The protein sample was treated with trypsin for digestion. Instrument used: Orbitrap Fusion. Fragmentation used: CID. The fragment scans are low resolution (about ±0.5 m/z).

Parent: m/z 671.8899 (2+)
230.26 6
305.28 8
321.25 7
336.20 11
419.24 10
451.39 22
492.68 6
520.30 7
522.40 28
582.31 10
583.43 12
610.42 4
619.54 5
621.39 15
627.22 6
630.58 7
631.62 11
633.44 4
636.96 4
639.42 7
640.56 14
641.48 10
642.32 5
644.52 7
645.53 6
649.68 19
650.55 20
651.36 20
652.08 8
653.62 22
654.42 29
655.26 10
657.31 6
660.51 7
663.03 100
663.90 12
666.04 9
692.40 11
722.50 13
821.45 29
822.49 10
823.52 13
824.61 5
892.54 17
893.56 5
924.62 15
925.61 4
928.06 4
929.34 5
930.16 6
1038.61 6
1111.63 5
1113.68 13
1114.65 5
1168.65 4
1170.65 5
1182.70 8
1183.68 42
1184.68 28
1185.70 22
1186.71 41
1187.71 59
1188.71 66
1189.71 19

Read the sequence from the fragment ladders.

With a charge of 2+, the precursor at m/z 671.8899 amounts to 1341.765 Da as a neutral molecule.

y ladder (C-terminus first), start = water + proton (19.018):
y1 451.39: +432.37 = K(+304.21)
y2 522.40: +71.01 = A
y3 651.36: +128.96 = E
y4 722.50: +71.14 = A
y5 823.52: +101.02 = T
y6 924.62: +101.10 = T
Beyond the last y ion, up to the whole peptide (MH+): 418.15 = N with the terminal +304.21

b ions in order from the N-terminus, measured from a proton (1.007):
b1 419.24: +418.23 = N with the terminal +304.21
b2 520.30: +101.06 = T
b3 621.39: +101.09 = T
b4 692.40: +71.01 = A
b5 821.45: +129.05 = E
b6 892.54: +71.09 = A
From the end of the b ladder to the whole peptide (MH+, less water): 432.22 = K(+304.21)

Match = [TMTpro]-NTTAEAK[TMTpro], mass (calc.) = 1341.775 Da.

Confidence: 0.99
What each peak is:
* 419.24 = b1
* 451.39 = y1
* 520.30 = b2
* 522.40 = y2
* 621.39 = b3
* 633.44 = y3-H2O
* 651.36 = y3
* 663.03 = p-H2O^2+
* 692.40 = b4
* 722.50 = y4
* 821.45 = b5
* 822.49 = b5 isotope
* 823.52 = y5
* 824.61 = y5 isotope
* 892.54 = b6
* 893.56 = b6 isotope
* 924.62 = y6
* 925.61 = y6 isotope